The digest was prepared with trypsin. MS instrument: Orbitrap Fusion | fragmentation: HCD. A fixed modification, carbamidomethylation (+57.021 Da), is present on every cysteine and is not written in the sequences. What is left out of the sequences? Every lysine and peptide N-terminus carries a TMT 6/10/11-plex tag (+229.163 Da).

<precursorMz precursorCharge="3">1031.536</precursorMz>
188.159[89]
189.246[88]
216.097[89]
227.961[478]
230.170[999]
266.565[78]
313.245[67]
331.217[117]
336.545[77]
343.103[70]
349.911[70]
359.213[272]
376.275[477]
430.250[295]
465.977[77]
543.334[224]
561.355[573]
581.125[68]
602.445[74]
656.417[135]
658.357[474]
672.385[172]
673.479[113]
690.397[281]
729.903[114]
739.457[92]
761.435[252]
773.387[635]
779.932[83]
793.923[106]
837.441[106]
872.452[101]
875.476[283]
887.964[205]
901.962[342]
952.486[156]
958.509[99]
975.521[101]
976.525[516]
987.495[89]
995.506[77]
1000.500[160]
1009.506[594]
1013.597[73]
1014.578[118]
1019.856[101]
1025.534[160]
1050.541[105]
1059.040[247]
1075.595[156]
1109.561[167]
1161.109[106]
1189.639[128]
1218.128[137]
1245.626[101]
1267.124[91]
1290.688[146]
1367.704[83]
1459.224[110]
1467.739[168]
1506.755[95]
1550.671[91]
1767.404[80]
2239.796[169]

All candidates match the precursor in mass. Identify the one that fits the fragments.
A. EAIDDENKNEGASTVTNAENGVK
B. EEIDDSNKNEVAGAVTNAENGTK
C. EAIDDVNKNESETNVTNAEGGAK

Best fit: C

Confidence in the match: near certain, 99%
Peaks accounted for:
y1: 376.275
y4: 561.355
y5: 690.397
y6: 761.435
y7: 875.476
y8: 976.525
y9: 1075.595
y10: 1189.639
y11: 1290.688
y13: 1506.755
y19++: 1218.128
y22++: 1367.704
b1: 359.213
b2: 430.250
b3: 543.334
b4: 658.357
b5: 773.387
b6: 872.452
b8++: 672.385
b10++: 793.923
b11++: 837.441
b12++: 901.962
b13++: 952.486
b14++: 1009.506
b15++: 1059.040
b16++: 1109.561
y8-H2O: 958.509
y20-NH3++: 1267.124
b14-H2O++: 1000.500
a1: 331.217
precursor-H2O+++: 1025.534
TN internal: 216.097
whole tag: 230.170